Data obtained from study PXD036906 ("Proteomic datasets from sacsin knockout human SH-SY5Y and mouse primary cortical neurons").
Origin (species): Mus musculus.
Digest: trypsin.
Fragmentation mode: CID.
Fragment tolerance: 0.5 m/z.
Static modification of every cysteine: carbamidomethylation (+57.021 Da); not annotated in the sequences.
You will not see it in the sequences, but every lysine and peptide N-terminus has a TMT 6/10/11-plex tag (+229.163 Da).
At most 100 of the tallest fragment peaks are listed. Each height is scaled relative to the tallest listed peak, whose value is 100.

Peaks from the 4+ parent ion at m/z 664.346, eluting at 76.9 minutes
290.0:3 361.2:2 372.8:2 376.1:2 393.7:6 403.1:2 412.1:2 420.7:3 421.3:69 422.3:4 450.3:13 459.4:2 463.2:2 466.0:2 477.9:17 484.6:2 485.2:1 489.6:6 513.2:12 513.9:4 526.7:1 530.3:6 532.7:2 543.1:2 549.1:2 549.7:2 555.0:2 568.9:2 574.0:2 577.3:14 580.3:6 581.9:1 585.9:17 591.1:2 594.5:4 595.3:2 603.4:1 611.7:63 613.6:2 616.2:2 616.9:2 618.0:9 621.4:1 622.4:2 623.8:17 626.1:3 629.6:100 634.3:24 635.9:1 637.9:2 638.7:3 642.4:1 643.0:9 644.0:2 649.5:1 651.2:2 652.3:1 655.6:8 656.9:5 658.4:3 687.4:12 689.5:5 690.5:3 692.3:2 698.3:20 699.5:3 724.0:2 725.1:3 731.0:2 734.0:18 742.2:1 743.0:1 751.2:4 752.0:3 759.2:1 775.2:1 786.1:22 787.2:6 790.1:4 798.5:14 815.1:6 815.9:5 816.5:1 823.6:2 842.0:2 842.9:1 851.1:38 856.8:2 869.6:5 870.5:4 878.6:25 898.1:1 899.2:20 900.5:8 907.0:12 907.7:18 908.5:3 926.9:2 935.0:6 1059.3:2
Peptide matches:
  DDGGIVICEAQNQALPSGHSK, 0.99
Modifications: only the fixed ones
Calculated mass: 2653.3536 Da
Cleavages seen: 11 of 20
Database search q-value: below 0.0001
Protein: Cell adhesion molecule 4 (Cadm4, Q8R464)
Fragment assignments: {"421.3": "y6++", "851.1": "b14++", "878.6": "y14++", "634.3": "y10++", "786.1": "b6", "899.2": "b7", "698.3": "y11++", "734.0": "y12++", "907.7": "b15++", "623.8": "y15+++", "585.9": "y14+++", "477.9": "y7++", "798.5": "y13++", "577.3": "y9++", "450.3": "b7++", "513.2": "y8++", "787.2": "b6 13C", "751.2": "b12++", "574.0": "b4", "1059.3": "b8"}